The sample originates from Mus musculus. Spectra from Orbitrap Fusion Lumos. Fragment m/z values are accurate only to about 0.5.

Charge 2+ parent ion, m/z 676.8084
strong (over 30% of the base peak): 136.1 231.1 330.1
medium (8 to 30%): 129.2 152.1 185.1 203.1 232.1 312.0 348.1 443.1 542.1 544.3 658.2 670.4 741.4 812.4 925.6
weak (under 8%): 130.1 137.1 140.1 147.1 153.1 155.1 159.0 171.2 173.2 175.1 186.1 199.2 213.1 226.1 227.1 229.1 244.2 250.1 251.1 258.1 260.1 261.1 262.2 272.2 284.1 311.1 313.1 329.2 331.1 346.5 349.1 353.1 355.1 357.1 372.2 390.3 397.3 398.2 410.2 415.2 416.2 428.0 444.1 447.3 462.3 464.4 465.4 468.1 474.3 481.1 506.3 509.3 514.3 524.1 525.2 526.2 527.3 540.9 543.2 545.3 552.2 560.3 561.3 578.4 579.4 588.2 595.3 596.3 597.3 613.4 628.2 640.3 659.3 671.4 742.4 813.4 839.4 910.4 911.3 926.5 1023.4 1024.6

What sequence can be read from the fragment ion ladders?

Since the precursor at m/z 676.8084 has charge 2+, its neutral mass is 1351.602 Da.

We read the y series from the C-terminus, starting from water plus a proton (19.018):
y1 147.1: +128.1 = K/Q
y2 261.1: +114.0 = N
y3 390.3: +129.2 = E
y4 447.3: +57.0 = G
y5 544.3: +97.0 = P
y(n) 839.4: +295.1 = an unread stretch
y(n) 910.4: +71.0 = A
y(n) 1023.4: +113.0 = L/I
Going from the last y ion to the whole peptide (MH+): 329.2 = an unread stretch

For the b series, read from the N-terminus and start from a proton (1.007):
b2 231.1: +230.1 = maybe D + D, or E + T, or M + V; order not shown
b3 330.1: +99.0 = V
b4 443.1: +113.0 = L/I
b5 514.3: +71.2 = A

Partial sequence: <gap 230.1>VLA<gap 295.1>PGEN(K/Q). Read L as L or I.

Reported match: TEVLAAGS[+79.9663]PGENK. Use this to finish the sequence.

- TE: calculated 230.090, observed 230.1
- AGS[+79.9663]: calculated 295.057, observed 295.1
The peptide's calculated mass is 1351.602 Da.

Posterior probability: 99%
What each peak is:
129.2: y1-H2O
147.1: y1
203.1: a2
213.1: b2-H2O
231.1: b2
261.1: y2
312.0: b3-H2O
330.1: b3
372.2: y3-H2O
390.3: y3
415.2: a4
443.1: b4
444.1: b4 isotope
447.3: y4
514.3: b5
544.3: y5
545.3: y5 isotope
613.4: y6-H3PO4
670.4: y7-H3PO4
671.4: y7-H3PO4 isotope
741.4: y8-H3PO4
742.4: y8-H3PO4 isotope
812.4: y9-H3PO4
813.4: y9-H3PO4 isotope
839.4: y8
910.4: y9
911.3: y9 isotope
925.6: y10-H3PO4
926.5: y10-H3PO4 isotope
1023.4: y10
1024.6: y11-H3PO4